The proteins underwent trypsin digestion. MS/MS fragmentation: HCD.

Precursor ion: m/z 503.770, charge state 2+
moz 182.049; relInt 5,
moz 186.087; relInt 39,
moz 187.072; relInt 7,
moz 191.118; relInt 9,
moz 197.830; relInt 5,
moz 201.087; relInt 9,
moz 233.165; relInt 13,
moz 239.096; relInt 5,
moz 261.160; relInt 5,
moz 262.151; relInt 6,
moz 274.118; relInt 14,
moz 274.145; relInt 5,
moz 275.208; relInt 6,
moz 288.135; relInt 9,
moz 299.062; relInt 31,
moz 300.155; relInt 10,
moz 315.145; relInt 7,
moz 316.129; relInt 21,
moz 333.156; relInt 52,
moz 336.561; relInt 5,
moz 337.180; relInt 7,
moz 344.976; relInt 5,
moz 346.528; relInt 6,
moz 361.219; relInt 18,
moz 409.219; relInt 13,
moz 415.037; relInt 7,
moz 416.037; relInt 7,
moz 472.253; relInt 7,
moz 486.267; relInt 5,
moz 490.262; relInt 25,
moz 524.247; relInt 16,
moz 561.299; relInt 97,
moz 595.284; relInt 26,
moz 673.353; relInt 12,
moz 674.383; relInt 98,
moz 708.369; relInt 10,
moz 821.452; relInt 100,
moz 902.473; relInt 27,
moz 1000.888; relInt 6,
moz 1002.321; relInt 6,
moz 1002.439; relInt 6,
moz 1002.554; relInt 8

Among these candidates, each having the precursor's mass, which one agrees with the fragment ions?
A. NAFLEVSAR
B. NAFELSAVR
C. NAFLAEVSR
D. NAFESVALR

Candidate C.

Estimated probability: 0.99
Marked peaks:
186.087: b2
201.087: AE internal
233.165: FL-CO internal
261.160: FL internal
262.151: y2
315.145: b3-H2O
316.129: b3-NH3
333.156: b3
361.219: y3
472.253: y4-H2O
490.262: y4
561.299: y5
674.383: y6
821.452: y7
Apparently also in the isolation window: EGLLADYAR (2+), giving b2 187.072, b3 300.155, y3 409.219, y4 524.247, y5 595.284, y6 708.369